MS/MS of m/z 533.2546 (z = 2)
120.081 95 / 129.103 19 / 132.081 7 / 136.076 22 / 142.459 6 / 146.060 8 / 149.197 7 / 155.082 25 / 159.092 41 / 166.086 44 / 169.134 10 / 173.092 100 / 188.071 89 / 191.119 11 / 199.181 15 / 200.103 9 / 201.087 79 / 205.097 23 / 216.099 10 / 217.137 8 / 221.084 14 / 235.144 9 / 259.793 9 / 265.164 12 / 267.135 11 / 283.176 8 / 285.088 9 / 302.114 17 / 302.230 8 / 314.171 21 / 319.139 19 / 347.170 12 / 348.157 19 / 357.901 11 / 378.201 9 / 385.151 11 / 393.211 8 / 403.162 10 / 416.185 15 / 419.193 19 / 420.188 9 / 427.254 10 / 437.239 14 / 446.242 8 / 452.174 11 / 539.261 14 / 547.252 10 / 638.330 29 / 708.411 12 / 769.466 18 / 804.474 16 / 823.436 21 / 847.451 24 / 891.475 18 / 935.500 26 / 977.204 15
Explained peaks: 120.081 = imm. F; 159.092 = imm. W; 173.092 = a2; 201.087 = b2; 205.097 = y1; 302.114 = y2-NH3; 319.139 = y2; 347.170 = FAQ internal; 348.157 = b3; 403.162 = y3-NH3; 419.193 = b4; 420.188 = y3; 446.242 = FAQV internal; 547.252 = b5
Proposed sequence: AEFAQVTNW - confident
PTMs: none
Formula: C49H68N12O15
Monoisotopic mass: 1064.4927 Da
Share of listed intensity explained: 41%
Bonds covered: 7 of 8
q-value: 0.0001
Neutral mass: 1064.495 Da
Likely also present: AELIVKNMF/2 at m/z 532.79, with 166.086 = y1; 314.171 = b3; 427.254 = b4; 539.261 = y4; 638.330 = y5

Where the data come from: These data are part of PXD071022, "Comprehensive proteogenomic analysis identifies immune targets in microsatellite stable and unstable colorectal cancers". organism=Homo sapiens. The sample: material: primary tumor tissue (sigmoid colon); clinical group: colon adenocarcinoma; extract: HLA class I peptides (W6/32 immunoprecipitation). Measurement was carried out with no protease digestion. Spectrometer: Orbitrap Ascend.